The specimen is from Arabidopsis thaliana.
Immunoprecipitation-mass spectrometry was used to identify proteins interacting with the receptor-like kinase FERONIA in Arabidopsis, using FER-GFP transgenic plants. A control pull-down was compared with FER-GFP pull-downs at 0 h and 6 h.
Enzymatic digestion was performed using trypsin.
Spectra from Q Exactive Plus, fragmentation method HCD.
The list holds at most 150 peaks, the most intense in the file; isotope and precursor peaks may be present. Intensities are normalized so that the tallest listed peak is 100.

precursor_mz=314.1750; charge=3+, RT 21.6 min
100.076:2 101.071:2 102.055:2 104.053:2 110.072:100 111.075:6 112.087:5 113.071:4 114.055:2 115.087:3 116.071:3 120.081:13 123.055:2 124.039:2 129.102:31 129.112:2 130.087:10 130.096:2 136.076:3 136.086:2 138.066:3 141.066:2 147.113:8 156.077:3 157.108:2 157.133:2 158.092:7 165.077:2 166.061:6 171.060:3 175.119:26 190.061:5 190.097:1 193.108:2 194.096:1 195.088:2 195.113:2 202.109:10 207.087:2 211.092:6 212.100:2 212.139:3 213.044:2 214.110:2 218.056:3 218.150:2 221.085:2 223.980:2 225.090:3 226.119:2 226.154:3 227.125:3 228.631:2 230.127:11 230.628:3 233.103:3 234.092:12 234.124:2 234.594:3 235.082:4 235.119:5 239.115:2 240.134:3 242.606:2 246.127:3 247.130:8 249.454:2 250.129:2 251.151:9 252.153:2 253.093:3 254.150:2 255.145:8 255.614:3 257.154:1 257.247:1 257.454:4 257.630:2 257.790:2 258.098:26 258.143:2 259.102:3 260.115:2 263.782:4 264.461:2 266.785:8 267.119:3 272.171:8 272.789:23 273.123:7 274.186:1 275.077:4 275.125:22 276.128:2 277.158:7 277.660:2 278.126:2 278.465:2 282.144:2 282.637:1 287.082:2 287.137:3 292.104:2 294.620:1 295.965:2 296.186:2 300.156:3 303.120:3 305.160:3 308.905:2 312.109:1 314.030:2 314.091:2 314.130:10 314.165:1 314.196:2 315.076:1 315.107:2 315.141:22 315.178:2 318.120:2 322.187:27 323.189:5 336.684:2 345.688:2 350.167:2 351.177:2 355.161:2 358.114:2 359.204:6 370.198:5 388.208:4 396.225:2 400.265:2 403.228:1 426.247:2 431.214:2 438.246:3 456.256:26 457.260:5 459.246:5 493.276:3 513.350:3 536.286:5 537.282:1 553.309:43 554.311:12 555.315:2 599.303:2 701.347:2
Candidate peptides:
1) IHHPPSPR (confidence 0.99)
Chemical formula: C42H65N15O10 | Error: -0.8 ppm | Explained intensity: 38% | Bonds covered: 6 of 7 | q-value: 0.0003 | Observed mass: 939.503 Da | Order not shown by the fragments: I1-H2
Fragment matches: {"110.072": "imm. H", "111.075": "imm. H M+1", "112.087": "imm. R-NH3", "129.112": "imm. R", "157.108": "y1-H2O+", "158.092": "y1-NH3+", "175.119": "y1+", "228.631": "y4++", "251.151": "b2+", "252.153": "b2+ M+1", "255.145": "y2-NH3+", "272.171": "y2+", "277.158": "y5++", "277.660": "y5++ M+1", "282.144": "internal PPS", "336.684": "y6-H2O++", "345.688": "y6++", "359.204": "y3+", "370.198": "b3-H2O+", "388.208": "b3+", "438.246": "y4-H2O+", "456.256": "y4+", "457.260": "y4+ M+1", "536.286": "y5-NH3+", "553.309": "y5+", "554.311": "y5+ M+1", "555.315": "y5+ M+2"}